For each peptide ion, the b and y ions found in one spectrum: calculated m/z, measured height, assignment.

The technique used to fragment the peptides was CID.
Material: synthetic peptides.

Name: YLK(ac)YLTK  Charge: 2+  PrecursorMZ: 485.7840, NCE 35
```text
• 147.113(10) (y1)
• 248.160(100) (y2)
• 277.155(180) (b2)
• 347.710(30) (y5 2+)
• 361.245(50) (y3)
• 404.252(50) (y6 2+)
• 447.260(230) (b3)
• 524.308(280) (y4)
• 610.324(40) (b4)
• 694.413(999) (y5)
• 723.408(80) (b5)
• 807.497(90) (y6)
• 824.455(30) (b6)
```

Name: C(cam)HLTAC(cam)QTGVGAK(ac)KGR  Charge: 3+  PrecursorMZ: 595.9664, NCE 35
```text
• 175.119(10) (y1)
• 232.140(30) (y2)
• 256.618(60) (b4 2+)
• 265.674(10) (y4 2+)
• 292.136(60) (b5 2+)
• 298.097(220) (b2)
• 301.193(20) (y5 2+)
• 329.703(60) (y6 2+)
• 360.235(60) (y3)
• 372.152(20) (b6 2+)
• 379.238(20) (y7 2+)
• 407.748(30) (y8 2+)
• 411.181(140) (b3)
• 436.181(40) (b7 2+)
• 458.272(70) (y9 2+)
• 486.705(30) (b8 2+)
• 512.229(40) (b4)
• 515.216(80) (b9 2+)
• 522.301(40) (y10 2+)
• 530.341(60) (y4)
• 564.750(70) (b10 2+)
• 583.266(80) (b5)
• 601.378(30) (y5)
• 602.317(50) (y11 2+)
• 628.779(50) (b12 2+)
• 637.835(220) (y12 2+)
• 658.399(390) (y6)
• 688.359(699) (y13 2+)
• 713.832(10) (b13 2+)
• 743.296(80) (b6)
• 744.901(999) (y14 2+)
• 757.468(80) (y7)
• 813.431(10) (y15 2+)
• 814.489(110) (y8)
• 871.355(20) (b7)
• 915.537(60) (y9)
• 972.403(10) (b8)
• 1029.424(30) (b9)
• 1043.596(20) (y10)
• 1128.492(10) (b10)
```

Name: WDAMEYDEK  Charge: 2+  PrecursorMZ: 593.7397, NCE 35
```text
• 276.155(220) (y2)
• 302.114(310) (b2)
• 373.151(200) (b3)
• 391.182(70) (y3)
• 504.191(70) (b4)
• 554.246(180) (y4)
• 633.234(70) (b5)
• 683.288(340) (y5)
• 796.297(40) (b6)
• 814.329(330) (y6)
• 885.366(999) (y7)
• 911.324(190) (b7)
• 1000.393(180) (y8)
• 1040.367(40) (b8)
```

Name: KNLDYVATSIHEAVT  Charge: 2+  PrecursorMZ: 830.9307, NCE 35
```text
• 471.256(50) (b4)
• 556.273(50) (y5)
• 621.828(50) (b11 2+)
• 634.320(30) (b5)
• 669.357(10) (y6)
• 686.349(250) (b12 2+)
• 721.867(350) (b13 2+)
• 733.388(90) (b6)
• 756.389(40) (y7)
• 771.402(999) (b14 2+)
• 804.425(50) (b7)
• 857.436(30) (y8)
• 905.473(50) (b8)
• 928.473(80) (y9)
• 992.505(20) (b9)
• 1027.542(40) (y10)
• 1105.589(60) (b10)
• 1190.605(50) (y11)
• 1242.648(30) (b11)
• 1305.632(10) (y12)
• 1532.759(20) (y14)
```

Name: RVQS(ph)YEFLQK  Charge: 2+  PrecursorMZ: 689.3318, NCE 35
```text
• 256.177(120) (b2)
• 275.171(190) (y2)
• 332.687(50) (y5 2+)
• 384.235(170) (b3)
• 388.255(320) (y3)
• 414.219(70) (y6 2+)
• 422.173(50) (b6 2+)
• 495.708(100) (b7 2+)
• 497.718(90) (y7 2+)
• 535.324(999) (y4)
• 551.234(330) (b4)
• 552.250(90) (b8 2+)
• 561.747(360) (y8 2+)
• 611.281(290) (y9 2+)
• 616.279(480) (b9 2+)
• 664.366(350) (y5)
• 714.297(40) (b5)
• 827.430(609) (y6)
• 843.340(529) (b6)
• 990.408(460) (b7)
• 994.428(260) (y7)
• 1103.492(500) (b8)
• 1122.487(20) (y8)
• 1221.555(40) (y9)
• 1231.551(470) (b9)
```

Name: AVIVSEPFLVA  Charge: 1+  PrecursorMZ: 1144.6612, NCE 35
```text
• 546.329(315) (y5)
• 599.340(63) (b6)
• 675.371(32) (y6)
• 696.393(21) (b7)
• 762.403(63) (y7)
• 843.461(126) (b8)
• 861.472(42) (y8)
• 956.545(526) (b9)
• 974.556(53) (y9)
• 1055.614(999) (b10)
• 1073.624(11) (y10)
```

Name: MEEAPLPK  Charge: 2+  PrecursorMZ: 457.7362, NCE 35
```text
• 244.166(170) (y2)
• 261.090(420) (b2)
• 357.250(10) (y3)
• 390.133(110) (b3)
• 392.216(30) (y7 2+)
• 525.340(180) (y5)
• 654.382(999) (y6)
• 671.307(60) (b6)
• 783.425(310) (y7)
```

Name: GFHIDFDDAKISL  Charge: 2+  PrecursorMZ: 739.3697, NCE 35
```text
• 219.134(10) (y2)
• 323.692(170) (y6 2+)
• 332.218(30) (y3)
• 342.156(260) (b3)
• 381.206(10) (y7 2+)
• 455.240(140) (b4)
• 460.313(70) (y4)
• 509.717(20) (b9 2+)
• 512.253(20) (y9 2+)
• 531.350(200) (y5)
• 570.267(160) (b5)
• 573.764(220) (b10 2+)
• 630.306(999) (b11 2+)
• 637.325(519) (y11 2+)
• 646.377(100) (y6)
• 673.822(709) (b12 2+)
• 710.859(100) (y12 2+)
• 717.336(240) (b6)
• 761.404(80) (y7)
• 832.362(150) (b7)
• 908.472(190) (y8)
• 947.389(310) (b8)
• 1018.427(430) (b9)
• 1023.499(370) (y9)
• 1136.583(200) (y10)
• 1146.521(350) (b10)
• 1259.605(80) (b11)
```

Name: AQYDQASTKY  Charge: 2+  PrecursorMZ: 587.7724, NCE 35
```text
• 182.081(70) (y1)
• 200.103(270) (b2)
• 310.176(120) (y2)
• 363.166(110) (b3)
• 406.693(50) (y7 2+)
• 411.224(120) (y3)
• 478.193(100) (b4)
• 488.225(140) (y8 2+)
• 497.235(250) (b9 2+)
• 498.256(200) (y4)
• 552.254(100) (y9 2+)
• 569.293(400) (y5)
• 606.252(130) (b5)
• 677.289(320) (b6)
• 697.352(110) (y6)
• 764.321(120) (b7)
• 812.378(290) (y7)
• 865.369(230) (b8)
• 975.442(999) (y8)
• 993.464(250) (b9)
```

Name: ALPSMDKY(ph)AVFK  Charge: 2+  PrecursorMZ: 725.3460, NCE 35
```text
• 294.181(30) (y2)
• 541.243(10) (y8 2+)
• 584.759(50) (y9 2+)
• 615.281(10) (b6)
• 633.285(999) (y10 2+)
• 689.827(30) (y11 2+)
• 707.316(60) (y5)
• 835.411(40) (y6)
• 950.438(30) (y7)
• 1057.442(10) (b9)
• 1081.479(20) (y8)
• 1156.511(60) (b10)
• 1168.511(20) (y9)
• 1265.564(40) (y10)
• 1303.579(30) (b11)
```